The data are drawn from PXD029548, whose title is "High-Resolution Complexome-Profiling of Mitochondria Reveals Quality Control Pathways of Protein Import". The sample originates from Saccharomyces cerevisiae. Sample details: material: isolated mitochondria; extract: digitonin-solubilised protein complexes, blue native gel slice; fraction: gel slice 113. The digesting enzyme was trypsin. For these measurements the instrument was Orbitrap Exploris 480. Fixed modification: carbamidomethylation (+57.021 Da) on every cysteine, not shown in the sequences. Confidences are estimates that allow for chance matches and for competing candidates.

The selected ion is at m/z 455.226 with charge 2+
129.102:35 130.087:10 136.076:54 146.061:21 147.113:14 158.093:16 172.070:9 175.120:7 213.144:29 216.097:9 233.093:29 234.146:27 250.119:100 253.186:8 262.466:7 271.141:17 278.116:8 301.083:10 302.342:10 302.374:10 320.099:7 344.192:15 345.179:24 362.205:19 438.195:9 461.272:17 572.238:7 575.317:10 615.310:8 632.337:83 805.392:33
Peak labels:
129.102	y1-H2O
130.087	y1-NH3
136.076	immonium Y
147.113	y1
216.097	int QS
234.146	y2
250.119	a2
271.141	int GNV
278.116	b2
344.192	y3-H2O
345.179	y3-NH3
362.205	y3
461.272	y4
575.317	y5
615.310	y6-NH3
632.337	y6
Rank 1: NYGNVQSK 99%
Modifications: none
Calculated mass: 908.4352 Da
Share of listed intensity explained: 68%
Cleavages seen: 6 of 7
Taxon: Saccharomyces cerevisiae